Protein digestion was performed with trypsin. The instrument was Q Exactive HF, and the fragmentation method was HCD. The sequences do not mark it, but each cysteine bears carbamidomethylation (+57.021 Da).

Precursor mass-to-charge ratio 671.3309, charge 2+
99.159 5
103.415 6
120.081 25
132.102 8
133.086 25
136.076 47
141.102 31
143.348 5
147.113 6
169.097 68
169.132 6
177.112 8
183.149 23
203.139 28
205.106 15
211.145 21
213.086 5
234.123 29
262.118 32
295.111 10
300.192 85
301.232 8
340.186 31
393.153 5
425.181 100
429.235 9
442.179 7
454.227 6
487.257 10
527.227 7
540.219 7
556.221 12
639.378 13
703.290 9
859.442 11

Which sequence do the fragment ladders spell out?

Precursor neutral mass is 1340.647 Da (m/z 671.3309, charge state 2+).

Reading the y ions from the C-terminus, with water plus a proton (19.018) as the start:
y1 132.102: +113.084 = L/I
y2 203.139: +71.037 = A
y3 300.192: +97.053 = P
y4 429.235: +129.043 = E
y6 639.378: +210.143 = a gap (could be L/I + P, in either order)
Intact peptide (MH+) less the final y ion: 702.28 = residues not identified by this step

b series read N-terminus first; origin at a proton (1.007):
b2 262.118: +261.111 = a gap (could be F + N, in either order)
b3 425.181: +163.063 = Y
b4 556.221: +131.040 = M
b5 703.290: +147.069 = F

These singly charged ions give only part of the sequence: [gap 261.111]YMF[gap 210.143]EPAL. L = Leu or Ile.

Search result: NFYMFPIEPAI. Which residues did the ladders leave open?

261.111 Da is NF, whose residues add up to 261.111.
210.143 Da is PI, whose residues add up to 210.137.
Its calculated mass is 1340.647 Da, and the precursor gives 1340.647.

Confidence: 99%
Marked peaks: 132.102 [y1] | 203.139 [y2] | 300.192 [y3] | 429.235 [y4] | 639.378 [y6] | 262.118 [b2] | 425.181 [b3] | 556.221 [b4] | 703.290 [b5] | 234.123 [a2] | 141.102 [internal-PA-CO] | 169.097 [internal-PA] | 183.149 [internal-PI-CO] | 211.145 [internal-PI] | 295.111 [internal-YM] | 340.186 [internal-PIE] | 442.179 [internal-FYM] | 487.257 [internal-FPIE] | 120.081 [Imm-F] | 136.076 [Imm-Y]